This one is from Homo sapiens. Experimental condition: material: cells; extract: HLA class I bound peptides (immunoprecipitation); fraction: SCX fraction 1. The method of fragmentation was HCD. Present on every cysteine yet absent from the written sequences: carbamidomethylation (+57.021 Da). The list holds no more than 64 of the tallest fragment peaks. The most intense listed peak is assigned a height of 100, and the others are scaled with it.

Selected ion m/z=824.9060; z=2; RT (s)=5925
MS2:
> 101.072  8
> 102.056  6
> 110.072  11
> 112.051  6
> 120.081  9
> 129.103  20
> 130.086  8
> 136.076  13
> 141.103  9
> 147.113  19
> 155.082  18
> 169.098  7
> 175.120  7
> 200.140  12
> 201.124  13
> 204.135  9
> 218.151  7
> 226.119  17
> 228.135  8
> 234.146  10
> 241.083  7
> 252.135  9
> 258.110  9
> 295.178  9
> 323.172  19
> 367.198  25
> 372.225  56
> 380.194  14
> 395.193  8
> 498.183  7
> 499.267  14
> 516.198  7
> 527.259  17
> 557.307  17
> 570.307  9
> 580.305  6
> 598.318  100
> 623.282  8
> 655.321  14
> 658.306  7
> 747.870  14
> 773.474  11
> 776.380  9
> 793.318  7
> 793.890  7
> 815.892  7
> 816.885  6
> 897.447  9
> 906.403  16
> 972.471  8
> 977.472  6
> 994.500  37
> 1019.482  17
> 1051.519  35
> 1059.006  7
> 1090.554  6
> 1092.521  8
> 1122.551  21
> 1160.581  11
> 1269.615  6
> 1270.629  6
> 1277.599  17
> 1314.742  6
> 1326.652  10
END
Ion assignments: 147.113: y1, 218.151: y2, 372.225: y4, 557.307: y6, 897.447: y10, 994.500: y11, 1051.519: y12, 1122.551: y13, 1269.615: y14, 1326.652: y15, 747.870: y17(2+), 776.380: y18(2+), 155.082: b2, 252.135: b3, 323.172: b4, 380.194: b5, 527.259: b6, 655.321: b8, 1092.521: b13, 1277.599: b15, 129.103: y1-18, 130.086: y1-17, 200.140: y2-18, 201.124: y2-17, 295.178: a4, 499.267: a6, 141.103: int PA-28, 169.098: int PA, 226.119: int QP, 101.072: immonium Q, 120.081: immonium F, 1270.629: y14 13C
Call: PGPAGFAGPPGADGQPGAK - 99%
Elemental formula: C73H109N21O23; Error: -1.9 ppm; Cleavages seen: 13 of 18; Precursor neutral mass: 1647.797 Da